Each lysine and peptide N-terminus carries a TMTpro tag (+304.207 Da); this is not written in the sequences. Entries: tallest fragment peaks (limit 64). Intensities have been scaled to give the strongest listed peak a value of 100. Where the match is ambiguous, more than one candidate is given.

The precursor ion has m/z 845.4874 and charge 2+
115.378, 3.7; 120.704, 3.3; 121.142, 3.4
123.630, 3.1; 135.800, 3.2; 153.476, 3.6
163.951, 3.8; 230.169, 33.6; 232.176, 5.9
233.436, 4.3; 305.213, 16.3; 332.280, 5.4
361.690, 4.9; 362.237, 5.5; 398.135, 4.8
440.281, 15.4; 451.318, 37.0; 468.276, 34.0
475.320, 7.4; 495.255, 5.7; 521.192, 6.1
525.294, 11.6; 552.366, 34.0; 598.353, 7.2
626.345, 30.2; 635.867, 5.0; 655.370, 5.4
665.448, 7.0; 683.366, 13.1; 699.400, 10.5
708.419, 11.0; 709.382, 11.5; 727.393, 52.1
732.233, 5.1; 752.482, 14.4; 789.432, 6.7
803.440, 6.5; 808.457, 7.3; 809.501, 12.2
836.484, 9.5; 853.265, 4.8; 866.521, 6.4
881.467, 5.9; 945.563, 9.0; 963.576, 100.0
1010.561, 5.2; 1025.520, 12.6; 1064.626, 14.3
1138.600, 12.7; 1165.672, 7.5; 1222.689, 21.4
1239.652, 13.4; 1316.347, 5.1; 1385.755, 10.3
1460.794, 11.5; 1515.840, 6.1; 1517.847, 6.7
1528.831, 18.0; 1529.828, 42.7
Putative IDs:
1. YGTTPGGSITK (99%)
PTMs: only the fixed ones | Precursor mass error: +0.5 ppm | Share of listed intensity explained: 65% | Bond coverage: 10 of 10 | Residues the ladder does not order: none
Peak annotations: 305.213: cleaved tag, 440.281: a1, 451.318: y1, 468.276: b1, 525.294: b2, 552.366: y2, 598.353: a3, 626.345: b3, 665.448: y3, 699.400: a4, 709.382: b4-H2O, 727.393: b4, 752.482: y4, 809.501: y5, 836.484: parent-H2O^2, 866.521: y6, 881.467: b6, 945.563: y7-H2O, 963.576: y7, 1025.520: b8, 1064.626: y8, 1138.600: b9, 1165.672: y9, 1222.689: y10, 1239.652: b10

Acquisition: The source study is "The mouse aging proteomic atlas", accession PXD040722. The sample was obtained from Mus musculus. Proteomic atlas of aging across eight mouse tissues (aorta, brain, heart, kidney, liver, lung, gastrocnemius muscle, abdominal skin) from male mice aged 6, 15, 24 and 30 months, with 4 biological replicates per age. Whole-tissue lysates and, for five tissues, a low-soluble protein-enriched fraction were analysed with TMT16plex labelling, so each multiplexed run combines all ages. Sample conditions: strain: C57BL/6J; genotype: wild type; mixed in run: ages 6, 15, 24 and 30 months. Digestion protease: trypsin. Spectra were acquired on Orbitrap Fusion Lumos.